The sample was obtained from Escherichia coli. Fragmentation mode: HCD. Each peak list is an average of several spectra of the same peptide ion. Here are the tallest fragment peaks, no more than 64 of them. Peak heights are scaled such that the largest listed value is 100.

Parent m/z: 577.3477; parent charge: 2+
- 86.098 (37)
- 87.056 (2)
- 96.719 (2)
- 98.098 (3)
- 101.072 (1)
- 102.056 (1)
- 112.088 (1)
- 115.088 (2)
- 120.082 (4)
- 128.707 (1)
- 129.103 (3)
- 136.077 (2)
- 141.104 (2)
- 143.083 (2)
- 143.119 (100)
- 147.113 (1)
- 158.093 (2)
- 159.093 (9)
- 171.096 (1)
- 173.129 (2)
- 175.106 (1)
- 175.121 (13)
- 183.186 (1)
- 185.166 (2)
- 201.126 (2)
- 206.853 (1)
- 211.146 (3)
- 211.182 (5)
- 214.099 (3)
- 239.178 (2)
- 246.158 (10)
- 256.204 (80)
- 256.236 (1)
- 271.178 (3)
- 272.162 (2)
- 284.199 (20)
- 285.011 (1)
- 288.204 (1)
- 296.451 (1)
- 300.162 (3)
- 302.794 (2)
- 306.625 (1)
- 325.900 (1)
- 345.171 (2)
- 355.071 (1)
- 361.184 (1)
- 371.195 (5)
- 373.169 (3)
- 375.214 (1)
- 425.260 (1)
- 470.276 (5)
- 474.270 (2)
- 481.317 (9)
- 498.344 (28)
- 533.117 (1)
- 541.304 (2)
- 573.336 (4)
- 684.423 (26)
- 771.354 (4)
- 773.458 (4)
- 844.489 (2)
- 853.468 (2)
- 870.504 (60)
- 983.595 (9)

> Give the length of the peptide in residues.
8 residues long.

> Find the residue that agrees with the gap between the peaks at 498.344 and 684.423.
The gap amounts to 186.079; the matching residue is tryptophan (W) at residue mass 186.079.

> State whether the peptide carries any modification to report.
Yes, as follows: carbamidomethylation on the N-terminus.

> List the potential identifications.
[Carbamidomethyl]-LLWWPLLR [secure, 99%]

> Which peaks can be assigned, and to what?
{"a1": 143.119, "a2": 256.204, "y6": 870.504, "L/I immonium": 86.098, "y4": 498.344, "y5": 684.423, "b2": 284.199, "y1": 175.121, "y4-NH3": 481.317, "y7": 983.595, "W immonium": 159.093, "b3": 470.276, "int. WW": 373.169, "y2-NH3": 271.178, "int. PL": 211.146, "int. WW-CO": 345.171, "y1-NH3": 158.093, "y6-NH3": 853.468, "R-NH3 immonium": 112.088, "y2": 288.204}

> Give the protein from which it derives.
Ferrochelatase (hemH, P23871), residues 43 to 50.

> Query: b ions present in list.
b2 and b3.

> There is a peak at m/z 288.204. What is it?
m/z 288.204 is due to y2, that is, the last 2 residues (LR), charge 1+.